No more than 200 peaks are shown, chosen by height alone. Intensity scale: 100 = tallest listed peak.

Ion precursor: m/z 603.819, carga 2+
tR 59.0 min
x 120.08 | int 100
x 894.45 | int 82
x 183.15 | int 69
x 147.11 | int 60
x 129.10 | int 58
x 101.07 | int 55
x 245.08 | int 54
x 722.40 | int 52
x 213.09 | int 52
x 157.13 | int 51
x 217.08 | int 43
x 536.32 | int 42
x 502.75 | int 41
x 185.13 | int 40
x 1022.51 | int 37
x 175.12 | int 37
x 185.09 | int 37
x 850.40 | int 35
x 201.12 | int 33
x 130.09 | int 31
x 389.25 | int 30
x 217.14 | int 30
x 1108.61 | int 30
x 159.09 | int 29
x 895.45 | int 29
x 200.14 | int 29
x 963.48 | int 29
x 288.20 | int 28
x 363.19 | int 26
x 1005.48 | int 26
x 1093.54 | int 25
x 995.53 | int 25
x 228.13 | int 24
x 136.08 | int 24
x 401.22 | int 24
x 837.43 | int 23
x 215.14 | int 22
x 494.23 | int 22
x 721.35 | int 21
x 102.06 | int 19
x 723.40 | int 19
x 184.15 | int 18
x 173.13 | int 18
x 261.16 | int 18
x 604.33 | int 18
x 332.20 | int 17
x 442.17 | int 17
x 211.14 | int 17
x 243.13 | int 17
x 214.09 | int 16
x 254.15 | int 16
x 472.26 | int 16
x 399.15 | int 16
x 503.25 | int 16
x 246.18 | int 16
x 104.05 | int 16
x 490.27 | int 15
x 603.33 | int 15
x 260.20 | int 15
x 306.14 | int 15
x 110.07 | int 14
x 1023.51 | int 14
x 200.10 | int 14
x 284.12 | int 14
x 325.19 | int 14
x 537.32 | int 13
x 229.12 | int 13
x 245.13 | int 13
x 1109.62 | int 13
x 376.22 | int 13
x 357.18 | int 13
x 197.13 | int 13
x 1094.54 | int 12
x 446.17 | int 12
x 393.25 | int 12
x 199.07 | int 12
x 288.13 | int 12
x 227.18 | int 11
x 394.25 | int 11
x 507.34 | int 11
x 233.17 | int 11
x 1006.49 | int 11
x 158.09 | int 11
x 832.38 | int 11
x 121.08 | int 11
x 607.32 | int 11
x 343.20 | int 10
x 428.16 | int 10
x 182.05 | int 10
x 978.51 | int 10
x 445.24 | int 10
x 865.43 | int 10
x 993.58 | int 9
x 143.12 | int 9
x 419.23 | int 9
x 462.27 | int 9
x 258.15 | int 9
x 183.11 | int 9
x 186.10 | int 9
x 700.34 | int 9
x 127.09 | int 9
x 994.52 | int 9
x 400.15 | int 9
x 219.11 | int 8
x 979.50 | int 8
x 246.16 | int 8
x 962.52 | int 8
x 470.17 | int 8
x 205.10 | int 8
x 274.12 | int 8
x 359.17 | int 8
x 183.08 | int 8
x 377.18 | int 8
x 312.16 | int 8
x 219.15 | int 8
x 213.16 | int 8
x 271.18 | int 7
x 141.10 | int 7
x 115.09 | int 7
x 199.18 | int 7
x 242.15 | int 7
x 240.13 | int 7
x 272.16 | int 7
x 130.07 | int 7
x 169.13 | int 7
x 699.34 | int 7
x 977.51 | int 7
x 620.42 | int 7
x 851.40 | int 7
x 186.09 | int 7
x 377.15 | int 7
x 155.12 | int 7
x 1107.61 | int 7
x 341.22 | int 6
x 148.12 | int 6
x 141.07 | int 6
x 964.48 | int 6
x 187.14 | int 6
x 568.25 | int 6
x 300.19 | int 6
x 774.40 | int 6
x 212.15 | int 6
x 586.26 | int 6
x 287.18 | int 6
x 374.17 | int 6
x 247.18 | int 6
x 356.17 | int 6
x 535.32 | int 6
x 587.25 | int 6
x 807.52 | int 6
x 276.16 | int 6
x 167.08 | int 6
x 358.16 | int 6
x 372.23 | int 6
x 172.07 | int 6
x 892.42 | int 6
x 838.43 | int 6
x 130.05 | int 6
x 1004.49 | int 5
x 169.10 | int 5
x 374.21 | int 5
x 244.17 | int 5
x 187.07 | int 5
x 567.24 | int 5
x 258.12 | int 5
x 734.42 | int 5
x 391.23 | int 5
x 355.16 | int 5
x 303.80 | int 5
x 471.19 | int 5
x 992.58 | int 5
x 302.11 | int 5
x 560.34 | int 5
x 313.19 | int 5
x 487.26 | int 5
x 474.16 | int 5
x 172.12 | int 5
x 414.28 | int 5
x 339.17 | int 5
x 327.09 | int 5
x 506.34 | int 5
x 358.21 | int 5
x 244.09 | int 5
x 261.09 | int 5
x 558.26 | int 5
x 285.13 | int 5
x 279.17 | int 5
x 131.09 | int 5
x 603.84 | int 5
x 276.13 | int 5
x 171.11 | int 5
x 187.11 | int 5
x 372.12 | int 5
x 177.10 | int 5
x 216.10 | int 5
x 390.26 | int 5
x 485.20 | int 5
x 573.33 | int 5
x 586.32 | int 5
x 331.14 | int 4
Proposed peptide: LAQGDWFTLR
Match probability: 99%
Formula: C56H83N15O15; Calculated mass: 1205.6193 Da; Intensity explained: 30%; Cleavages seen: 9 of 9; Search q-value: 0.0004; From protein: Serine/threonine-protein phosphatase 2A 65 kDa regulatory subunit A alpha isoform-like (LOC116298252, A0A6P8IC47); Protein positions: 135-144; Measured neutral mass: 1205.623 Da; Stretches of unproven order: none
Matched peaks:
- imm(Q), 101.07
- imm(F), 120.08
- imm(F) M+1, 121.08
- a_2, 157.13
- y_1-NH3, 158.09
- imm(W), 159.09
- y_1, 175.12
- b_2, 185.13
- y_2-NH3, 271.18
- y_2, 288.20
- b_3, 313.19
- y_3-NH3, 372.23
- y_3, 389.25
- y_3 M+1, 390.26
- y_8-H2O^2, 502.75
- y_8-H2O^2 M+1, 503.25
- y_4, 536.32
- y_4 M+1, 537.32
- y_5, 722.40
- y_5 M+1, 723.40
- y_6, 837.43
- y_6 M+1, 838.43
- y_7, 894.45
- y_7 M+1, 895.45
- y_8-H2O, 1004.49
- y_8-NH3, 1005.48
- y_8-NH3 M+1, 1006.49
- y_8, 1022.51
- y_8 M+1, 1023.51
- y_9, 1093.54
- y_9 M+1, 1094.54

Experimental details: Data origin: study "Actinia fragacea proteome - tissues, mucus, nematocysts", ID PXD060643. Species sampled: Actinia fragacea. Sample conditions: extract: SDT buffer protein extract, trypsin digest. Digest: trypsin. The instrument in this experiment was Q Exactive HF; ions were fragmented by HCD.